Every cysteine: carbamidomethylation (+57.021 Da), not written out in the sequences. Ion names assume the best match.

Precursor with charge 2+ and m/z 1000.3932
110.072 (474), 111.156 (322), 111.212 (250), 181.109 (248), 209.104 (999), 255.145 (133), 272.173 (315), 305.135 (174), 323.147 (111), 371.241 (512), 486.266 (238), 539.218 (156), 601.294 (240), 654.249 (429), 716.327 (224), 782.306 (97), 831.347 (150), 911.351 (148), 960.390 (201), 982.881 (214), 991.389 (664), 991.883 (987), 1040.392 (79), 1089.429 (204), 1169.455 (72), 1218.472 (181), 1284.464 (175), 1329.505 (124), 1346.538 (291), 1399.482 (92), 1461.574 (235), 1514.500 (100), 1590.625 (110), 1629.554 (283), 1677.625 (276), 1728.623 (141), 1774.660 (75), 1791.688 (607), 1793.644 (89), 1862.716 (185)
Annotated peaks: 272.173 (y2); 371.241 (y3); 486.266 (y4); 601.294 (y5); 716.327 (y6); 831.347 (y7); 960.390 (y8); 1089.429 (y9); 1218.472 (y10); 1346.538 (y11); 1461.574 (y12); 1590.625 (y13); 1677.625 (y14); 1791.688 (y15); 1862.716 (y16); 209.104 (b2); 323.147 (b3); 539.218 (b5); 654.249 (b6); 782.306 (b7); 911.351 (b8); 1040.392 (b9); 1169.455 (b10); 1284.464 (b11); 1399.482 (b12); 1514.500 (b13); 1629.554 (b14); 1728.623 (b15); 255.145 (y2-17); 1329.505 (y11-17); 1774.660 (y15-17); 305.135 (b3-18); 181.109 (a2); 991.389 (prec-18(2+)); 991.883 (prec-17(2+)); 110.072 (immonium H)
Ranked matches:
1. HANSEDQEEEDDDDVPR [high, 99%]
Bond coverage: 15 of 16
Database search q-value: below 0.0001
Protein: Actin cross-linking family 7 (Macf1, A0A571BF93)
Residues: 105-121
Protein's organism: Mus musculus

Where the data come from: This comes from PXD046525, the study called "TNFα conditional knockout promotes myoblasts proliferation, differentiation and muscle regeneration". The sample was prepared from Mus musculus. Conditions of this sample: material: primary myoblasts; genotype: floxed control (Tnf flox); time: 2 days differentiation; extract: nuclear protein fraction. The protein sample was treated with trypsin for digestion. Acquisition details: instrument Orbitrap Exploris 480, fragmentation HCD.